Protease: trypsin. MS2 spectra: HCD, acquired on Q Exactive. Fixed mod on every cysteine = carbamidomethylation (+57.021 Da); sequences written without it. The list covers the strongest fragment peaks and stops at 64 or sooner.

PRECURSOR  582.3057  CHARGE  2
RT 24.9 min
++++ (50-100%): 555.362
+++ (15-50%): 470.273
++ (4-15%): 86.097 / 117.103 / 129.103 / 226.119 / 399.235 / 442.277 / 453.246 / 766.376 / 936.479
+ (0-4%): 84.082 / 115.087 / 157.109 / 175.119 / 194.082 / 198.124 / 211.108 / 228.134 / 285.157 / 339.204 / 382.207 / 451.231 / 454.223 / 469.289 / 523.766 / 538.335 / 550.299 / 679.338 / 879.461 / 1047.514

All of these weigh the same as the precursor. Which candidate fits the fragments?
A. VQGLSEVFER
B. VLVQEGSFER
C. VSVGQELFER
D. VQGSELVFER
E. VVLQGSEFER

A; VQGLSEVFER. Ion matches (b and y): 9 for A, 2 for B, 2 for C, 7 for D and 2 for E.

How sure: secure, 99%
Peak assignments: 86.097 -> imm L/I | 157.109 -> y1-H2O | 175.119 -> y1 | 211.108 -> b2-NH3 | 228.134 -> b2 | 285.157 -> b3 | 451.231 -> y3 | 523.766 -> y9-H2O^2 | 550.299 -> y4 | 679.338 -> y5 | 766.376 -> y6 | 879.461 -> y7 | 936.479 -> y8 | 1047.514 -> y9-NH3